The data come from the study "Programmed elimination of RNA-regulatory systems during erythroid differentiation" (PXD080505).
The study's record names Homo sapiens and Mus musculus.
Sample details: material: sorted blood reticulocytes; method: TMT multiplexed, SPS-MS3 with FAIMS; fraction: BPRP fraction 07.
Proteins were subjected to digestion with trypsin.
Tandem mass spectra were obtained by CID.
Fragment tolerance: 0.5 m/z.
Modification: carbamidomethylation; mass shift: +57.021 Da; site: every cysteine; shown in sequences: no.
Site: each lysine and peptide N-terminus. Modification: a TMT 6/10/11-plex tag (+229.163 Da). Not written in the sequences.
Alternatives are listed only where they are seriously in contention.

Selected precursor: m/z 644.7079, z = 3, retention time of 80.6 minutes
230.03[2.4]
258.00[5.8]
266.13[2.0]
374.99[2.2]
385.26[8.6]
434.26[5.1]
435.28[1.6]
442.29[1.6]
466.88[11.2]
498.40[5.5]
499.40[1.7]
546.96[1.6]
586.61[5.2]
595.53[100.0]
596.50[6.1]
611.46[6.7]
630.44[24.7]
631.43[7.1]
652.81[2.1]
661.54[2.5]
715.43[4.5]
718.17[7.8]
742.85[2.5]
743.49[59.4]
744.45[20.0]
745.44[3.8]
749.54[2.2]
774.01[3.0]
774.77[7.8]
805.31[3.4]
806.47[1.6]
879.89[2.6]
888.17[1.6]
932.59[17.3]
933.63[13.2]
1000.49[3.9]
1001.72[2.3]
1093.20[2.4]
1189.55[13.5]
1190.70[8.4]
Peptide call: GFPVIPCPSHIIPIR, 99%
Modified residues: only the fixed ones
Elemental formula: C88[13C]4H147N22[15N]O20S
From protein: 5-aminolevulinate synthase, erythroid-specific, mitochondrial (Alas2, P08680)
Position in protein: 465-479
Taxon: Mus musculus
Order taken from the database: G1-F2, P3-V4, P6-C7, P8-S9, P13-R15
What each peak is:
595.53	y10^2
743.49	b5
630.44	b4
744.45	b5 M+1
932.59	y8
1189.55	y10
933.63	y8 M+1
466.88	y8^2
385.26	y3
1190.70	y10 M+1
718.17	b11^2
631.43	b4 M+1
611.46	y5
498.40	y4
434.26	b2
1000.49	b7
661.54	b10^2
374.99	y6^2
499.40	y4 M+1
435.28	b2 M+1